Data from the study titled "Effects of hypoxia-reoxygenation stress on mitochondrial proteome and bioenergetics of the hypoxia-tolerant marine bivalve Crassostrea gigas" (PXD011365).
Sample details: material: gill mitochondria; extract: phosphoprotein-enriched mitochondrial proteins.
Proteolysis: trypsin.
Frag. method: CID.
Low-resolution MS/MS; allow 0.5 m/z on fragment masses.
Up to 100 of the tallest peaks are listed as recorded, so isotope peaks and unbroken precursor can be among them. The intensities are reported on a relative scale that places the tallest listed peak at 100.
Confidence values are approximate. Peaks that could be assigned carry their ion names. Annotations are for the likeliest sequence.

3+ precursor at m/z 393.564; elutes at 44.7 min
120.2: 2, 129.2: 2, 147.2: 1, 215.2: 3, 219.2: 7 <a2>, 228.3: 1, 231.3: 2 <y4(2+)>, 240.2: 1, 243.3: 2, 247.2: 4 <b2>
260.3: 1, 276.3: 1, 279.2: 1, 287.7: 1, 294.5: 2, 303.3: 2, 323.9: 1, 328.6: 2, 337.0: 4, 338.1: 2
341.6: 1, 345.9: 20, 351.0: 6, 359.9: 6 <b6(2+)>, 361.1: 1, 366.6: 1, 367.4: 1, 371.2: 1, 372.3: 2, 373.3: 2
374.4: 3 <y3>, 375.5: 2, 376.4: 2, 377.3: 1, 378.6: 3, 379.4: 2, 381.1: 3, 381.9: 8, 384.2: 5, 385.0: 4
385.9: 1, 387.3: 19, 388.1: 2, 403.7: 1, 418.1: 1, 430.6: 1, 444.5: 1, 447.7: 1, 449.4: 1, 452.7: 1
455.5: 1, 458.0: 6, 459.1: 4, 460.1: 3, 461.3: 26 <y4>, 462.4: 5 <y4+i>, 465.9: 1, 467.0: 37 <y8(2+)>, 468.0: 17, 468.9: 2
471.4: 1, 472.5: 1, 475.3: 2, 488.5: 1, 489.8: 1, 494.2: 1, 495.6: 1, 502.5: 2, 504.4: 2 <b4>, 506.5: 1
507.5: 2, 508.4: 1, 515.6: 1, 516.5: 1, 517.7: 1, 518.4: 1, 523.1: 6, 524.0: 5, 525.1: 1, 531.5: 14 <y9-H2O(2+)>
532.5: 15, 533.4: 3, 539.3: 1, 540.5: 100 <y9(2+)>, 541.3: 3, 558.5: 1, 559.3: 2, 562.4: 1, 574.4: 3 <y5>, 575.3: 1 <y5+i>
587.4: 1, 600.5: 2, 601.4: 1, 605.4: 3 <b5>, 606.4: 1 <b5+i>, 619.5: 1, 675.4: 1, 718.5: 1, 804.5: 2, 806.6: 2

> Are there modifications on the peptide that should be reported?
The answer is no.

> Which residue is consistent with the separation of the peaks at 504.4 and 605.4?
Between the peaks lies a gap of 101.0, matching threonine (T), for which the residue mass is 101.0.

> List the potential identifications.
{"VFKETLSNIK": "99%"}

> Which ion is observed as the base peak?
That's y9(2+) at m/z 540.5, in other words the last 9 residues (FKETLSNIK), charge 2+.

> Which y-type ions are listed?
y3, y4, y5, y8 and y9.

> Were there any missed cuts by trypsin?
1 in total, after K3.

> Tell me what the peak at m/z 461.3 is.
m/z 461.3 is y4: the last 4 residues (SNIK), charge 1+.